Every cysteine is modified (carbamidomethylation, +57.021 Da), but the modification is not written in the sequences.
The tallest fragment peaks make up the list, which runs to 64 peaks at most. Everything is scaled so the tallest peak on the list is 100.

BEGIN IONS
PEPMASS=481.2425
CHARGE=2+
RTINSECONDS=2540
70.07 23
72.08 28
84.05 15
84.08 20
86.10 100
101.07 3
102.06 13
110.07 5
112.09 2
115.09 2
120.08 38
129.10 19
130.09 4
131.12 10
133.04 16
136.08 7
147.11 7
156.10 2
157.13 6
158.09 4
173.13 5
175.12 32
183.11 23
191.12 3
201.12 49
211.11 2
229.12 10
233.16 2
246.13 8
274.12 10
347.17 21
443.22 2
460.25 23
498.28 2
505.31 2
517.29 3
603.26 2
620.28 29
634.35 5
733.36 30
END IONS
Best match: EVLCLGDR (confidence 99%)
Mods: only the fixed ones
Molecular formula: C39H68N12O14S
Calculated monoisotopic mass: 960.4699 Da
Error: +0.6 ppm
Bonds covered: 5 of 7
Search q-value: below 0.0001
Residues the ladder does not order: E1-V2, G6-D7
Explained peaks: 86.10 immonium L/I; 201.12 a2; 175.12 y1; 733.36 y6; 620.28 y5; 72.08 immonium V; 460.25 y4; 347.17 y3; 133.04 immonium C(cam); 84.05 immonium E-H2O; 102.06 a1; 274.12 internal-LC; 229.12 b2; 246.13 internal-LC-CO; 158.09 y1-NH3; 211.11 b2-H2O; 112.09 immonium R-NH3; 443.22 y4-NH3; 603.26 y5-NH3

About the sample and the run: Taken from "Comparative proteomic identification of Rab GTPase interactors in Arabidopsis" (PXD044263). In terms of species, the sample is from Arabidopsis thaliana. Liquid-grown seedling roots treated with NAA; DTSSP crosslinking, microsome solubilisation in CHAPS, anti-GFP magnetic bead co-IP; short SDS-PAGE, in-gel trypsin digestion; C18 nanoLC 60 min gradient, Q Exactive HF, top-12 HCD. Experimental condition: strain: Col-0; material: roots; treatment: naphthyl acetic acid; dose: 5 µM; time: 3 days after treatment (17 days growth); medium: 0.3x Murashige and Skoog, 1% sucrose, liquid; extract: anti-GFP co-immunoprecipitation of crosslinked microsomes. The peptides result from digestion with trypsin.